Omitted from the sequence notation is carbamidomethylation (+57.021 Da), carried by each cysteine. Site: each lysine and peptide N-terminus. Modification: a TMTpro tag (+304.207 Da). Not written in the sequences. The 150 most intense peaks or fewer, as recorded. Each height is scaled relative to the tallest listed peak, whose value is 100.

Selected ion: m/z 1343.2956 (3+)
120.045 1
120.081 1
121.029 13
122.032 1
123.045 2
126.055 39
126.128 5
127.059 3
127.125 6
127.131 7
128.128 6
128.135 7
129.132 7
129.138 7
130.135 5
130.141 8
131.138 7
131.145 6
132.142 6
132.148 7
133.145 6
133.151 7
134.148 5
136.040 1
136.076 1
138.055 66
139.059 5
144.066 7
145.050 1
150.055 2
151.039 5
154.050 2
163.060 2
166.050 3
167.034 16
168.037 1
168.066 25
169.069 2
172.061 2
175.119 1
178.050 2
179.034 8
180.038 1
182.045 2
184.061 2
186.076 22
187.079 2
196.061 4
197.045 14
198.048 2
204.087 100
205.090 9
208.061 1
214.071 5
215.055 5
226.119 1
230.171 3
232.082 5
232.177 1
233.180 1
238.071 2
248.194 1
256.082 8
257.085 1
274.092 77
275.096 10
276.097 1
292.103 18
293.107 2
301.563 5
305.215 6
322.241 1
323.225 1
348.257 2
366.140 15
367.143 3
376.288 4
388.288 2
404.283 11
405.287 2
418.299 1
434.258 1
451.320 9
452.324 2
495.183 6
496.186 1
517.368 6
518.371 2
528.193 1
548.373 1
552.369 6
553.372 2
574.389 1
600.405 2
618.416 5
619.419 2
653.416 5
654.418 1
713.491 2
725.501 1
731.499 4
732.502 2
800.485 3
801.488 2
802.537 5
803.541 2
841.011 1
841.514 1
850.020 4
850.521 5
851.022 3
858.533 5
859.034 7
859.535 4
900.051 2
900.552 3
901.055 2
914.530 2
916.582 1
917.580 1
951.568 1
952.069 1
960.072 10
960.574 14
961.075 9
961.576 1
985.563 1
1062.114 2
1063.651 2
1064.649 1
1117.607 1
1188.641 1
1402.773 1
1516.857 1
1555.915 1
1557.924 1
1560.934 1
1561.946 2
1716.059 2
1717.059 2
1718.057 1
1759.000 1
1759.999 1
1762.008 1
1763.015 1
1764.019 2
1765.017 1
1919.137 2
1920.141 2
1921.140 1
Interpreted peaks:
y1 451.32
y2 552.37
y3 653.42
y4 800.49
y5 914.53
y6 985.56
b1 404.28
b2 517.37
b3 618.42
b4 731.50
b5 802.54
b6 916.58
b7 1063.65
b3-H2O 600.41
b4-H2O 713.49
a1 376.29
ox HexNAc fragment 138.06
ox HexNAc fragment 144.07
ox HexNAc-2H2O 168.07
ox HexNAc-H2O 186.08
ox HexNAc 204.09
ox HexHexNAc 366.14
Y0++ 858.53
Y1++ 960.07
Y0 1716.06
Y1 1919.14
tag ion 305.22
reporter 126.13
reporter 127.13
reporter 127.13
reporter 128.13
reporter 128.14
reporter 129.13
reporter 129.14
reporter 130.14
reporter 130.14
reporter 131.14
reporter 131.15
reporter 132.14
reporter 132.15
reporter 133.15
reporter 133.15
reporter 134.15
ox HexNAc fragment isotope 139.06
ox HexNAc-2H2O isotope 169.07
ox HexNAc-H2O isotope 187.08
ox HexNAc isotope 205.09
ox HexHexNAc isotope 367.14
b1 isotope 405.29
y1 isotope 452.32
b2 isotope 518.37
y2 isotope 553.37
b3 isotope 619.42
y3 isotope 654.42
b4 isotope 732.50
y4 isotope 801.49
b5 isotope 803.54
Y0++ isotope 859.03
Y0++ 2nd isotope 859.54
b6 isotope 917.58
Y1++ isotope 960.57
Y1++ 2nd isotope 961.08
Y1++ 3rd isotope 961.58
b7 isotope 1064.65
Y0 isotope 1717.06
Y0 2nd isotope 1718.06
Y1 isotope 1920.14
Y1 2nd isotope 1921.14
Sequences that fit:
#1 VLTLANFTTK plus an N-glycan near 2312 Da; its composition is open - strong
Neutral mass: 4026.865 Da

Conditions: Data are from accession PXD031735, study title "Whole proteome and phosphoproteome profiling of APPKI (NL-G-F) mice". Taxon: Mus musculus. Sample conditions: material: brain. Protease used: trypsin. For these measurements the instrument was Q Exactive HF and fragmentation was done by HCD.